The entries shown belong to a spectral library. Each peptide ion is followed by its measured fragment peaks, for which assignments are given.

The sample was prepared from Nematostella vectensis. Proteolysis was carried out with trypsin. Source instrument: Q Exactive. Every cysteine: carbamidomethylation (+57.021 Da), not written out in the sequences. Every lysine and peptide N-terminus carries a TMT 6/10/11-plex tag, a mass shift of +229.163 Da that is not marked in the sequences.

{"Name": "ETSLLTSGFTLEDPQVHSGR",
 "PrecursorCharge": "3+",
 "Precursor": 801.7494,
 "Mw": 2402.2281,
 "mz": [780.408, 120.081, 660.375, 773.458, 874.506, 1000.549, 1018.559, 456.230, 230.169, 547.291, 319.171, 226.118, 1024.476, 895.434, 110.071, 187.144, 376.275, 215.138, 555.298, 856.495, 175.118, 943.527, 1238.605, 1137.551, 925.518, 1266.666, 447.311, 763.382, 136.075, 171.076, 159.091, 359.211, 232.140, 632.380, 1165.625, 231.112, 961.537, 249.123, 288.133, 689.439],
 "intensity": [100, 49, 44, 34, 20, 18, 17, 17, 16, 12, 12, 12, 11, 11, 10, 10, 10, 9, 9, 9, 8, 8, 8, 7, 7, 6, 5, 5, 5, 5, 5, 5, 5, 5, 5, 5, 4, 4, 4, 4],
 "annotation": ["y7", "immonium F", "b4", "b5", "b6", "b8-H2O", "b8", "y4", "cleaved tag", "b3", "y3", "int. PQ", "y9", "y8", "immonium H", "int. LT-CO", "", "int. LT", "y5", "b6-H2O", "y1", "b7-H2O", "y11", "y10", "", "b10", "", "y7-NH3", "", "", "", "b1", "y2", "a4", "b9", "int. FT-H2O", "b7", "int. FT", "", ""]}
Estimated probability: 99%

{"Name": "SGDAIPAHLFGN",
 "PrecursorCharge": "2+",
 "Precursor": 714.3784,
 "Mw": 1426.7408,
 "mz": [110.071, 841.459, 673.369, 560.286, 475.765, 977.491, 278.160, 645.375, 813.463, 306.155, 251.149, 230.169, 770.421, 385.715, 233.164, 546.304, 223.154, 120.081, 169.096, 419.239, 532.307, 380.207, 350.181, 190.081, 261.159, 871.506, 376.275, 133.060, 755.381, 136.075, 587.289, 337.188, 175.118, 978.518, 337.150, 173.055, 672.367, 317.201, 391.245, 566.307],
 "intensity": [100, 57, 53, 20, 20, 17, 10, 8, 7, 7, 7, 7, 6, 5, 4, 4, 4, 4, 3, 3, 3, 2, 2, 2, 2, 2, 2, 2, 2, 2, 2, 2, 2, 2, 2, 2, 2, 2, 2, 1],
 "annotation": ["immonium H", "b7", "b5", "b4", "", "", "", "a5", "a7", "int. PAH", "int. HL", "cleaved tag", "b6", "", "int. LF-CO", "b9++", "int. HL-CO", "immonium F", "int. PA", "int. IPAH", "", "", "", "y2", "int. LF", "", "", "y1", "y7", "", "y5", "", "", "b8", "y3", "y2-NH3", "", "b1", "", "int. PAHLF"]}
Estimated probability: 99%

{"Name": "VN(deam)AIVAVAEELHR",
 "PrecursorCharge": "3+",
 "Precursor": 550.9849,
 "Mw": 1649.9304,
 "mz": [628.384, 515.300, 754.381, 727.452, 444.264, 175.118, 798.488, 924.486, 683.344, 853.448, 554.302, 110.071, 171.112, 143.117, 425.260, 600.389, 312.176, 329.237, 295.150, 665.333, 230.169, 120.080, 1023.554, 201.086, 173.091, 158.092, 399.748, 102.055, 699.456, 627.380, 737.350, 770.491, 377.694, 112.087, 330.129, 897.551, 536.290, 251.149, 408.233, 314.696],
 "intensity": [100, 76, 67, 63, 54, 48, 43, 32, 30, 26, 26, 20, 19, 18, 18, 14, 14, 13, 11, 10, 9, 9, 9, 6, 6, 6, 5, 5, 4, 4, 4, 4, 4, 4, 4, 4, 3, 3, 3, 3],
 "annotation": ["b4", "b3", "y6", "b5", "b2", "y1", "b6", "y8", "y5", "y7", "y4", "immonium H", "int. VA", "int. VA-CO", "y3", "a4", "y2", "b1", "y2-NH3", "y5-H2O", "cleaved tag", "", "y9", "int. AE", "int. AE-CO", "y1-NH3", "", "immonium E", "a5", "", "y6-NH3", "a6", "y6++", "immonium R-NH3", "int. AEE", "b7", "y4-H2O", "int. LH", "y3-NH3", ""]}
Estimated probability: 99%